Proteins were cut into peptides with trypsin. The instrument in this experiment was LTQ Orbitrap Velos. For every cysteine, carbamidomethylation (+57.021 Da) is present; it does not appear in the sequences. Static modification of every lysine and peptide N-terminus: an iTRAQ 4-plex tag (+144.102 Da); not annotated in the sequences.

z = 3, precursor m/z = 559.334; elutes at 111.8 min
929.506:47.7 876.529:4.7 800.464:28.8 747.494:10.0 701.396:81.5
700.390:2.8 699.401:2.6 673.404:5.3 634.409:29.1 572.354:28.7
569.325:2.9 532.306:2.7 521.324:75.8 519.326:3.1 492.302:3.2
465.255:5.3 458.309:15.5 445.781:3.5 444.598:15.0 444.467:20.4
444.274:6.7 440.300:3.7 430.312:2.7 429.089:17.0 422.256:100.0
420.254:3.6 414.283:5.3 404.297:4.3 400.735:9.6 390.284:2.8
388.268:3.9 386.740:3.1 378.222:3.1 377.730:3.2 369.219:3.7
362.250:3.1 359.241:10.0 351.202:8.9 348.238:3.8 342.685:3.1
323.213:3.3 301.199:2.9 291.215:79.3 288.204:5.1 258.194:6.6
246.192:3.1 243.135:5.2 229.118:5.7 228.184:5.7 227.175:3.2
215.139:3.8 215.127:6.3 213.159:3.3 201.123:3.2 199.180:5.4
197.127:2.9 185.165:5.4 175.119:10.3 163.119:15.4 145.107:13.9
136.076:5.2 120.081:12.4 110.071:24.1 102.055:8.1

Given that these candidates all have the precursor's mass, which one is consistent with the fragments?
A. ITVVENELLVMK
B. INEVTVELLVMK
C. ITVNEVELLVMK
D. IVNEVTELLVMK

C, peptide ITVNEVELLVMK. Looking at matched b and y ions, we get 11 for A, 10 for B, 13 for C and 9 for D.

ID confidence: 0.99
Fragment annotation:
291.215  y1
422.256  y2
521.324  y3
634.409  y4
747.494  y5
876.529  y6
258.194  b1
359.241  b2
458.309  b3
572.354  b4
701.396  b5
800.464  b6
929.506  b7
440.300  b3-H2O
430.312  a3
673.404  a5
185.165  internal LV-CO
199.180  internal LL-CO
201.123  internal TV
213.159  internal LV
215.139  internal EL-CO
227.175  internal LL
229.118  internal EV
243.135  internal EL
102.055  immonium E